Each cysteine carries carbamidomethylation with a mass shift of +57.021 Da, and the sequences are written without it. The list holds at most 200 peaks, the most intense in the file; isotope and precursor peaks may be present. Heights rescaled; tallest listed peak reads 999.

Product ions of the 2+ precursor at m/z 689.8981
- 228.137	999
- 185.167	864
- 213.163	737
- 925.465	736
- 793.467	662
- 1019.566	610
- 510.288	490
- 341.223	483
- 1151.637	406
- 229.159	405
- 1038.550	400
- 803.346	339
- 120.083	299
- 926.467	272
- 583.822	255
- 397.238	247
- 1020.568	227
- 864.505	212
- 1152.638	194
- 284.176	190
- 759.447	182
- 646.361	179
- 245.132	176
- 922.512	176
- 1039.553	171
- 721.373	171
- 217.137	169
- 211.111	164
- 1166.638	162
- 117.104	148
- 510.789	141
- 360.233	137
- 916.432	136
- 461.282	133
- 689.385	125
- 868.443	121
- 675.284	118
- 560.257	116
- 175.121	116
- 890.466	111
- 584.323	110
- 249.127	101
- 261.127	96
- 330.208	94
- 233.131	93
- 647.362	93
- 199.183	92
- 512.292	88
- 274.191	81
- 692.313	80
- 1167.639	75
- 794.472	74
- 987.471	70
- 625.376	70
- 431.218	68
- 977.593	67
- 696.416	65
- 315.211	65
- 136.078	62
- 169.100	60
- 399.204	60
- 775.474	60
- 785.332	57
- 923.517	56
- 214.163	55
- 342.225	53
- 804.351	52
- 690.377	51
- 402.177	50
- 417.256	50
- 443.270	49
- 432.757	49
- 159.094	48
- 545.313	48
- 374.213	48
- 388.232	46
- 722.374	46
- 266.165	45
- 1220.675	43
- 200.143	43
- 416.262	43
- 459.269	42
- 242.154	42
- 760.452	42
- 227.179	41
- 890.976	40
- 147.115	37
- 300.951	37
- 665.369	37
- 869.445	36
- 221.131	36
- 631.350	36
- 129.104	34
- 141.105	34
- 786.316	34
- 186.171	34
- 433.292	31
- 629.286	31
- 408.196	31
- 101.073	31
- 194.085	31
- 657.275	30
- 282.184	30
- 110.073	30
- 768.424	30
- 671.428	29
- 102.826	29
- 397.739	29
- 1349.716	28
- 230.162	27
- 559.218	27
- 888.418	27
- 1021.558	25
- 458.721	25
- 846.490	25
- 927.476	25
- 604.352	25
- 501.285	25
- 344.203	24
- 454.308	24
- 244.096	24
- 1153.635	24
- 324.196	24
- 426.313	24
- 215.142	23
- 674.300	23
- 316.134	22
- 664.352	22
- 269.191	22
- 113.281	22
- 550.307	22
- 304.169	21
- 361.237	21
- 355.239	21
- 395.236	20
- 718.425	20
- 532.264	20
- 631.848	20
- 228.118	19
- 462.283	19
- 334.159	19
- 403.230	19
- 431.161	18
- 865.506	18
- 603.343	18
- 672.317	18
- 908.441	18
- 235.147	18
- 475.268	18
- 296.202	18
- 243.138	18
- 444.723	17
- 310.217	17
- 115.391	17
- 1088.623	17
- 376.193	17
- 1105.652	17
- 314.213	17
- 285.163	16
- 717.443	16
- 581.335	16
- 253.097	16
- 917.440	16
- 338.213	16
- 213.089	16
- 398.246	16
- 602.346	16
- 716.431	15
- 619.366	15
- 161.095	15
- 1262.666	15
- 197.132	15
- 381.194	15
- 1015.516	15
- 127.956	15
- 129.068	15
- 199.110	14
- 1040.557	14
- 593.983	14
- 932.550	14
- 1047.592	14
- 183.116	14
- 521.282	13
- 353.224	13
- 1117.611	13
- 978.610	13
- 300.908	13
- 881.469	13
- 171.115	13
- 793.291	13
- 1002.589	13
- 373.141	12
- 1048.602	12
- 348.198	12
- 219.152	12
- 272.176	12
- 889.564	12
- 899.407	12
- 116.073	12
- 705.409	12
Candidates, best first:
- LVFPYLTQLER: 0.99
Modified residues: none; Calculated mass: 1377.7656 Da; Precursor mass error: +11.6 ppm; Explained intensity: 31%; Measured neutral mass: 1377.782 Da; Stretches of unproven order: L1-V2, Q8-L9
Explained peaks: 185.167 -> a2, 213.163 -> b2, 1019.566 -> y8, 510.288 -> y8(2+), 120.083 -> F immonium, 583.822 -> y9(2+), 1020.568 -> y8 iso1, 759.447 -> y6, 646.361 -> y5, 922.512 -> y7, 1166.638 -> y9, 510.789 -> y8(2+) iso1, 360.233 -> b3, 175.121 -> y1, 584.323 -> y9(2+) iso1, 647.362 -> y5 iso1, 1167.639 -> y9 iso1, 136.078 -> Y immonium, 923.517 -> y7 iso1, 545.313 -> y4, 374.213 -> internal PYL, 760.452 -> y6 iso1, 186.171 -> a2 iso1, 408.196 -> internal FPY, 101.073 -> Q immonium, 501.285 -> y8-H2O(2+), 344.203 -> internal VFP, 304.169 -> y2, 361.237 -> b3 iso1, 602.346 -> b5-H2O, 521.282 -> internal FPYL
Likely co-fragmented peptide: VQLIGFGNFEVR/2 at m/z 689.89, with 228.137 -> b2, 274.191 -> y2, 341.223 -> b3, 454.308 -> b4, 550.307 -> y4, 664.352 -> y5, 721.373 -> y6, 868.443 -> y7, 925.465 -> y8, 1038.550 -> y9, 1151.637 -> y10

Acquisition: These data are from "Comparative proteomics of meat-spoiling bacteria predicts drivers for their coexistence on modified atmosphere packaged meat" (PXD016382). Conditions of this sample: material: bacterial cells; medium: meat simulation medium; time: exponential growth phase. The digestion used trypsin. Data were collected with HCD fragmentation on Q Exactive HF-X.